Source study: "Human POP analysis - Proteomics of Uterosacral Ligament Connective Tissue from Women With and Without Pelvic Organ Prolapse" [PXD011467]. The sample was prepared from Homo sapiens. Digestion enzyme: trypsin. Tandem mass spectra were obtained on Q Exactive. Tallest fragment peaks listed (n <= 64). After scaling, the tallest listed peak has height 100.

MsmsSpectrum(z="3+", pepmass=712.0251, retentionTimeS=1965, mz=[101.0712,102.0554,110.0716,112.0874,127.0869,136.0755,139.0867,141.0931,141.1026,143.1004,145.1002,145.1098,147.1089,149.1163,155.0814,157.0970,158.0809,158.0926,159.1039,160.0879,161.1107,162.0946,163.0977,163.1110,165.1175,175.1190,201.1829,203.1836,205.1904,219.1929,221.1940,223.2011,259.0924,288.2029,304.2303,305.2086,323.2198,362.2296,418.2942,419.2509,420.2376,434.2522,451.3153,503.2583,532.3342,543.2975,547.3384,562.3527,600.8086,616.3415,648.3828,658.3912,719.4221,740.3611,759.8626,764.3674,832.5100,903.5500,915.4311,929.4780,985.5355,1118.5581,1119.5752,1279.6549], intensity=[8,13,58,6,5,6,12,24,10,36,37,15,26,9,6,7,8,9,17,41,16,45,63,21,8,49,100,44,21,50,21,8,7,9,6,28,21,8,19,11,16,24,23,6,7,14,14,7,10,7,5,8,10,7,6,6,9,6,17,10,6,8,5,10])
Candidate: [iTRAQ8plex]-LEEEEDRGQQLQAER, good
Molecular formula: C80[13C]7H144N27[15N]O34
Monoisotopic mass: 2133.0605 Da
Mass error: -3.3 ppm
Backbone bonds with an ion: 8 of 14
Taxon: Homo sapiens
Observed mass: 2133.053 Da
What each peak is:
- immonium Q, 101.0712
- immonium E, 102.0554
- immonium R-NH3, 112.0874
- y1-NH3, 158.0926
- y1, 175.1190
- b1, 418.2942
- y4, 503.2583
- y9(2+), 543.2975
- b2, 547.3384
- y10(2+), 600.8086
- y5, 616.3415
- a3, 648.3828
- b10(2+), 759.8626
- y8, 929.4780